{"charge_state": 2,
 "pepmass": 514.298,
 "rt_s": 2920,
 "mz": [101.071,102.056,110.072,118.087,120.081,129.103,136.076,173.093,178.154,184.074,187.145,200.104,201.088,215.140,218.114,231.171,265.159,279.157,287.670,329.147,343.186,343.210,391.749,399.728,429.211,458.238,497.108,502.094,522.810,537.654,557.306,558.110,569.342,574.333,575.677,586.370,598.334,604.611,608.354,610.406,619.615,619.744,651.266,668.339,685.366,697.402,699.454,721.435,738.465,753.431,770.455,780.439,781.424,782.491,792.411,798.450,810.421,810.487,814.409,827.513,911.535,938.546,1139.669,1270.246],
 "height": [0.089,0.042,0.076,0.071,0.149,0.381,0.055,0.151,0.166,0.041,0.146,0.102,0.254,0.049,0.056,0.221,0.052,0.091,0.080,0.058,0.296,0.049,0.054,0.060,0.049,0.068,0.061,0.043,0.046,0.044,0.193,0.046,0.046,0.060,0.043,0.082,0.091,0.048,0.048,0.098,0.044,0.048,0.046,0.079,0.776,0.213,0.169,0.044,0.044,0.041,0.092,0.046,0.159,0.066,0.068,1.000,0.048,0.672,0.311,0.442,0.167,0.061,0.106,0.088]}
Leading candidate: AEQLRVLQA
Estimated probability: 99%
Mods: none
Elemental formula: C44H78N14O14
Monoisotopic mass: 1026.5822 Da
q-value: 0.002
Protein: Zinc fingers and homeoboxes protein 1 (ZHX1, Q9UKY1)
Location: 577-585
Taxon: Homo sapiens
Precursor neutral mass: 1026.581 Da
Fragment matches: 810.487 is b7 | 827.513 is y7 | 201.088 is b2 | 697.402 is b6 | 699.454 is y6 | 173.093 is a2 | 200.104 is y2-H2O | 598.334 is b5 | 101.071 is imm Q | 586.370 is y5 | 782.491 is a7 | 938.546 is b8 | 329.147 is b3 | 218.114 is y2 | 569.342 is y5-NH3 | 102.056 is imm E

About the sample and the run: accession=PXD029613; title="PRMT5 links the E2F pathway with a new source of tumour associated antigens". Source organism: Homo sapiens. Digestion: none; peptides measured without protease treatment. Spectra were acquired on Orbitrap Fusion Lumos.